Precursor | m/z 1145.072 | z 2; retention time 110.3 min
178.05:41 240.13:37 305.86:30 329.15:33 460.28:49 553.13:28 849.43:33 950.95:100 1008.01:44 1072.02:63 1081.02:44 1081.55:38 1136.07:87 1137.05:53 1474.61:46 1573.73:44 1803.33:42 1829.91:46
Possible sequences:
#1 RGDALIEMESEQDVQKALEK, fairly confident, 90%
Modifications: none
Calculated monoisotopic mass: 2288.1318 Da
Share of listed intensity explained: 44%
Bonds covered: 5 of 19
Neutral mass: 2288.129 Da
Ions assigned: 950.95 b17^2+; 1136.07 parent-H2O^2+; 1072.02 b19^2+; 460.28 y4; 1573.73 b14; 329.15 b3

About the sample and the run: Species listed for the study: Homo sapiens and Mus musculus. The protein sample was treated with trypsin for digestion. Tandem mass spectra were obtained on Q Exactive.